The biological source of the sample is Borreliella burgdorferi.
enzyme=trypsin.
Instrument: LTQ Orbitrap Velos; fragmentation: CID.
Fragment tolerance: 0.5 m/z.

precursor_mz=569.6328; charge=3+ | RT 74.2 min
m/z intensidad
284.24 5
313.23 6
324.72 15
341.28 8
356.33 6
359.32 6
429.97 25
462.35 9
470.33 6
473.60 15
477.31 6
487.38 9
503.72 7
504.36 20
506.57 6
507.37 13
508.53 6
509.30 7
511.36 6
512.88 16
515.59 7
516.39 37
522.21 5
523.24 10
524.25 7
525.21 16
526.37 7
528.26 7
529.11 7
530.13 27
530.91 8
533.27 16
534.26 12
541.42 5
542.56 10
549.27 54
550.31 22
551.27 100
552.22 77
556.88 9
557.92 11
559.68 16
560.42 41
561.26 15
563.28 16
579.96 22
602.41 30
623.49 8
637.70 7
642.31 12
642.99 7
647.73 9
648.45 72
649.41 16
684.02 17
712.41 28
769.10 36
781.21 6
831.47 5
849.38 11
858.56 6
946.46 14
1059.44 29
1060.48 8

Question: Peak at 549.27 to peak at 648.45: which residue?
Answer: Difference 99.18, in line with valine (V) (residue mass 99.07).

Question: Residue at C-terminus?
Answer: Lysine (K)

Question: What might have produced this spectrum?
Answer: GILGYTEDPIVSSDIK
Confidence in the match: 99%

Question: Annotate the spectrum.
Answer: b3 = 284.24, a4 = 313.23, y6^2+ = 324.72, b4 = 341.28, y8^2+ = 429.97, y4 = 462.35, y9^2+ = 487.38, b5 = 504.36, y5 = 549.27, y5 isotope = 550.31, b11^2+ = 579.96, y11^2+ = 602.41, b12^2+ = 623.49, y6 = 648.45, y6 isotope = 649.41, y12^2+ = 684.02, y13^2+ = 712.41, y14^2+ = 769.10, b15^2+ = 781.21, b8-18 = 831.47, b8 = 849.38, y8 = 858.56, b9 = 946.46, b10 = 1059.44, b10 isotope = 1060.48

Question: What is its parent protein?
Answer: Glyceraldehyde-3-phosphate dehydrogenase (gap, P46795), residues 274 to 289.

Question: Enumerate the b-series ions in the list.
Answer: b3, b4, b5, b8, b9, b10, b11, b12 and b15.

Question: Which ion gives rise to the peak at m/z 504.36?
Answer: m/z 504.36 is labelled b5, which refers to the first 5 residues (GILGY), charge 1+.